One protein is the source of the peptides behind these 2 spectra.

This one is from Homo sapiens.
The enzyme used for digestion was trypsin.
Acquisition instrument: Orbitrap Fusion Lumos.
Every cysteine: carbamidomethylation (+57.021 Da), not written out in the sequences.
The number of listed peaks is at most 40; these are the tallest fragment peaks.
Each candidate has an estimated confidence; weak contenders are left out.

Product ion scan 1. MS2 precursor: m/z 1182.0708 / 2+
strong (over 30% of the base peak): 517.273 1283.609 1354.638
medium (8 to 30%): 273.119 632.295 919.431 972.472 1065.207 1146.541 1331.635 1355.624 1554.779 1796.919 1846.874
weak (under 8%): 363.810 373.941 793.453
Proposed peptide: SGQFFLESIAHNITWDPTGSR
Estimated confidence: 0.99
Peak annotations: y5 (517.273), y6 +D (632.295), y8 +TW (919.431), y10 +NI (1146.541), y11 +H (1283.609), y12 +A (1354.638), y14 +SI (1554.779), y16 +LE (1796.919), b3 +SGQ (273.119), b12 (1331.635), b16 (1846.874), b17^2 +P (972.472)

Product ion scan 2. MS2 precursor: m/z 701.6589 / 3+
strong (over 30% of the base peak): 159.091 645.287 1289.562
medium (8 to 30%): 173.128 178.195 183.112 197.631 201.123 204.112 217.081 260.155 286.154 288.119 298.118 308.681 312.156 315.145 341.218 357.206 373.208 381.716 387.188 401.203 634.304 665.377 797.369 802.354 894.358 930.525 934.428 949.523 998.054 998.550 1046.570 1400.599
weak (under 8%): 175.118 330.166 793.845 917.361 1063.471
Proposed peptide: LSEAVWQPEEHYSSSPEK
Estimated confidence: 0.99
Peak annotations: y3 +PEK (373.208), y6 +SSS (634.304), y7 +Y (797.369), y8 +H (934.428), y9 +E (1063.471), y11 +PE (1289.562), y11^2 (645.287), y13^2 +WQ (802.354), b2 +LS (201.123), b3 +E (330.166), b4 +A (401.203), y12-17 (1400.599), y13-17^2 (793.845), b2-18 (183.112), b3-18 (312.156), a2 (173.128), internal SE (217.081), internal VW (286.154), internal SEA (288.119), internal WQ (315.145), internal SEAV (387.188), Imm-W (159.091)

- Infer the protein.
  DmX-like protein 1 (DMXL1, Q9Y485).